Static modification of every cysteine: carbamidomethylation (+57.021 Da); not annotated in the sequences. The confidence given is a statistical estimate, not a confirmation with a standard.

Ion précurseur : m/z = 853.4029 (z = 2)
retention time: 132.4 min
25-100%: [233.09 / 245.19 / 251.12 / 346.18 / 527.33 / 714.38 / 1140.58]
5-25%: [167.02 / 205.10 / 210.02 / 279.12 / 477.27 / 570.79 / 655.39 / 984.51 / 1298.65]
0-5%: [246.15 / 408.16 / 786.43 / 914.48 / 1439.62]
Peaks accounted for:
246.15 → y2+ +AR
527.33 → y5+ +PAL
655.39 → y6+ +Q
786.43 → y7+ +M
914.48 → y8+ +Q
1140.58 → y10+ +PE
570.79 → y10++
1298.65 → y12+ +GT
279.12 → b2+ +MF
408.16 → b3+ +E
251.12 → a2+
Sequence: MFEGTPEQMQPALAR
Match confidence: 99%
Molecular formula: C73H116N20O23S2 | Theoretical neutral mass: 1704.7964 Da | Error: -3.0 ppm | Explained intensity: 51% | Bond coverage: 8 of 14 | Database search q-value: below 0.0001 | From protein: Hydroxyacylglutathione hydrolase (gloB, Q88FF3) | Measured neutral mass: 1704.791 Da | Order not shown by the fragments: M1-F2, G4-T5, P6-E7, P11-L13, A14-R15

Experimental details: Sample organism: Pseudomonas putida KT2440. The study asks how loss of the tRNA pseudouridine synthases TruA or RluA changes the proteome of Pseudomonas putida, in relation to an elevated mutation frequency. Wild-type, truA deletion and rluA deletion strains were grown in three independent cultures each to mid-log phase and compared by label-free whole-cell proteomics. Sample conditions: strain: PaW85 (KT2440 isogenic); material: whole cells; genotype: truA deletion; medium: M9 glucose + casamino acids; time: mid-log phase. Proteolysis: trypsin. Spectrometer: LTQ Orbitrap XL.